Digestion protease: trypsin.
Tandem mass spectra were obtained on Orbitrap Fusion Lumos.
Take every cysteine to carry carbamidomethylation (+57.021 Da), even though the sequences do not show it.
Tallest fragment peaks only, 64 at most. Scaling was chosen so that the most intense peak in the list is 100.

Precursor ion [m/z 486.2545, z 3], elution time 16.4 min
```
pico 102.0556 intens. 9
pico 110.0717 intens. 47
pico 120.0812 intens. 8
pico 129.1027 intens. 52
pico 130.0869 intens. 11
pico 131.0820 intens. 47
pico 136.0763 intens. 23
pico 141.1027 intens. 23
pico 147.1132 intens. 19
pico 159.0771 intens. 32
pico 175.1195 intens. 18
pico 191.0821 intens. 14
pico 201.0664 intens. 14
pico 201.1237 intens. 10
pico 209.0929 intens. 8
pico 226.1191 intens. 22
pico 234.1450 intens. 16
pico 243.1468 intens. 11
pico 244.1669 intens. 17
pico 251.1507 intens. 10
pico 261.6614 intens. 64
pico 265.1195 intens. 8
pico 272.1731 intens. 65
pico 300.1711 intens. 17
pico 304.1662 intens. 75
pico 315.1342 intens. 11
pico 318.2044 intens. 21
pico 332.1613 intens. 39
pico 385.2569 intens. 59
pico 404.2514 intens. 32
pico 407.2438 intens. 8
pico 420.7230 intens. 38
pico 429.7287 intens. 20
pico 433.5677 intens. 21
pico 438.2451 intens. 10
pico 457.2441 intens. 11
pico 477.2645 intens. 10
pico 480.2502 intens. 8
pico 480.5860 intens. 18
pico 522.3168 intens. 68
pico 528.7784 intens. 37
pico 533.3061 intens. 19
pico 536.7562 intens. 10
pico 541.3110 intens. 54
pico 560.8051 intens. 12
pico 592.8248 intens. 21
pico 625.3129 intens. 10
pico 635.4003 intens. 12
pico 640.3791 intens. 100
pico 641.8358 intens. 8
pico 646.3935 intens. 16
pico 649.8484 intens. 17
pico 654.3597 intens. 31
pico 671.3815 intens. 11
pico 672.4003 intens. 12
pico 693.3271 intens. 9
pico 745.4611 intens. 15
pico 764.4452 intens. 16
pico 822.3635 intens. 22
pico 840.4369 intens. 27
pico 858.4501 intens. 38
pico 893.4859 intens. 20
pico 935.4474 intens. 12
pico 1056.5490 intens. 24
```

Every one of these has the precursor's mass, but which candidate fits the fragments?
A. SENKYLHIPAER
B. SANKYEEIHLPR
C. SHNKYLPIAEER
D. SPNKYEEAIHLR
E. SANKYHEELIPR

Final answer: B, SANKYEEIHLPR. Match counts for b and y ions: 3 for A, 18 for B, 6 for C, 2 for D and 11 for E.

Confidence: 0.99
Ions assigned:
ion	m/z
y1	175.1195
y2	272.1731
y3	385.2569
y4	522.3168
y4++	261.6614
y5	635.4003
y5++	318.2044
y6	764.4452
y7	893.4859
y8	1056.5490
y8++	528.7784
y9++	592.8248
y10++	649.8484
y10+++	433.5677
y11+++	457.2441
b2	159.0771
b6	693.3271
b7	822.3635
b8	935.4474
b9++	536.7562
y7-H2O++	438.2451
a2	131.0820
prec-H2O+++	480.2502
prec-NH3+++	480.5860
NK internal	243.1468
IH internal	251.1507
imm(E)	102.0556
imm(H)	110.0717
imm(Y)	136.0763